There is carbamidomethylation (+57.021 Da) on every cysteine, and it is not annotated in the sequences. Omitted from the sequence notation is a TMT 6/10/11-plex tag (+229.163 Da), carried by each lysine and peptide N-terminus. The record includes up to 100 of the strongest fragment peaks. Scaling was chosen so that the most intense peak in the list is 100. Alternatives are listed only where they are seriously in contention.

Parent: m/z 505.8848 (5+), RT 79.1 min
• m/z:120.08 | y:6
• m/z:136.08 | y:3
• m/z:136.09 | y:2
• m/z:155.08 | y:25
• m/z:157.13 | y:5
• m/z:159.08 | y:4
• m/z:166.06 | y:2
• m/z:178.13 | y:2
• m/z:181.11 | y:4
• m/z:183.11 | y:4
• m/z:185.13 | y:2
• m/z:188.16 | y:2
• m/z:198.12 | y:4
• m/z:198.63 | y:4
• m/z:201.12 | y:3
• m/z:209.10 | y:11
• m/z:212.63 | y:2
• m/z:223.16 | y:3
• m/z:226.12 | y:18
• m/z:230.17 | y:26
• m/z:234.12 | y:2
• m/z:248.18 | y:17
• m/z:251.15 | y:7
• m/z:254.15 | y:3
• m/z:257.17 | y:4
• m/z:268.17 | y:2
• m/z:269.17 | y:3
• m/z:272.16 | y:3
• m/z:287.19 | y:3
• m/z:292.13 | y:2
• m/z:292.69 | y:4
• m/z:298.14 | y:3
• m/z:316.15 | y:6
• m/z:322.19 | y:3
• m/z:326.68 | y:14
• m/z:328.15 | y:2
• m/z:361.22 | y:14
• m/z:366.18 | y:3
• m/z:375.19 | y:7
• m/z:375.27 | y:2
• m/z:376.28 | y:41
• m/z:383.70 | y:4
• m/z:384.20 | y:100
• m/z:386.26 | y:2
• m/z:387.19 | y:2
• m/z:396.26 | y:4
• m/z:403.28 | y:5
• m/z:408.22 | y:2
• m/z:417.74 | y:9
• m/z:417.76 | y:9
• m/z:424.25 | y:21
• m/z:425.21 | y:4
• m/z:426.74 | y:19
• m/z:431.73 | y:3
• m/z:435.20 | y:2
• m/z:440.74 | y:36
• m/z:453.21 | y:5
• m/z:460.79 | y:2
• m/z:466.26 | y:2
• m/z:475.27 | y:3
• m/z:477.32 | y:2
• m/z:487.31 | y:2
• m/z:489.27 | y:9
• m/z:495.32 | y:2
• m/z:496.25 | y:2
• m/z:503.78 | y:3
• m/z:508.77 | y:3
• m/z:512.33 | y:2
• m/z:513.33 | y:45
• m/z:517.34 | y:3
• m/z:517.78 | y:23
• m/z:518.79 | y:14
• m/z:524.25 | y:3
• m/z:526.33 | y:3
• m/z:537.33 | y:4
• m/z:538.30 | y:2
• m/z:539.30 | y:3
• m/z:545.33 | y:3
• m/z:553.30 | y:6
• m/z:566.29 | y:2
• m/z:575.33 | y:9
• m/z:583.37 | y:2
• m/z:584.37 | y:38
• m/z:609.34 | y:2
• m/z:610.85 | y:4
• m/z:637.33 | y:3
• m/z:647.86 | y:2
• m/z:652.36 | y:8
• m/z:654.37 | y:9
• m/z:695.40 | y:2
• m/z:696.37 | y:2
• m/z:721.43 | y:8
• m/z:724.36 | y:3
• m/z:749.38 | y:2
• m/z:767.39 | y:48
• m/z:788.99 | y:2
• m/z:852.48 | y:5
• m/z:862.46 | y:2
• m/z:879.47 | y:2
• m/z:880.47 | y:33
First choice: GHLDDLPGALSALSDLHAHK, 0.99
Calculated mass: 2524.3804 Da
Precursor error: +2.9 ppm
Explained intensity: 82%
Bonds covered: 19 of 19
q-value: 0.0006
Measured neutral mass: 2524.388 Da
Fragment matches:
155.08,int(PG)
157.13,int(AL-CO)
159.08,int(SA)
181.11,int(HA-CO)
183.11,int(LS-H2O)
185.13,int(AL)
201.12,int(LS)
209.10,int(HA)
212.63,b(2) 2+
223.16,int(HL-CO)
226.12,int(PGA)
230.17,intact tag
251.15,int(HL)
254.15,int(ALS-H2O)
257.17,y(2) 2+
268.17,int(LPG)
269.17,b(3) 2+
272.16,int(ALS)
287.19,b(1)
292.69,y(3) 2+
298.14,int(LSD-H2O)
316.15,int(LSD)
322.19,int(LHA)
326.68,b(4) 2+
361.22,y(4) 2+
366.18,int(HLD)
375.19,b(5)-H2O 2+
376.28,y(1)
384.20,b(5) 2+
387.19,int(ALSD)
396.26,a(2)
417.76,y(5) 2+
424.25,b(2)
431.73,b(6)-H2O 2+
440.74,b(6) 2+
453.21,int(SDLH)
466.26,y(6)-H2O 2+
475.27,y(6) 2+
489.27,b(7) 2+
495.32,y(2)-H2O
508.77,b(8)-H2O 2+
513.33,y(2)
517.78,b(8) 2+
518.79,y(7) 2+
537.33,b(3)
553.30,b(9) 2+
575.33,y(8) 2+
584.37,y(3)
610.85,y(9) 2+
652.36,b(4)
654.37,y(10) 2+
721.43,y(4)
749.38,b(5)-H2O
767.39,b(5)
852.48,a(6)
862.46,b(6)-H2O
880.47,b(6)

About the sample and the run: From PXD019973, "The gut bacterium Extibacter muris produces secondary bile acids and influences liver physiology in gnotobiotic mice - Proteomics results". The sample is from Mus musculus. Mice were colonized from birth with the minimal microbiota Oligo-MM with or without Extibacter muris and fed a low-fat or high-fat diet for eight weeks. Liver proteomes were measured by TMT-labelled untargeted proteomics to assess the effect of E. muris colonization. Sample conditions: material: liver. Peptides were generated by digestion with trypsin. Source instrument: Q Exactive HF.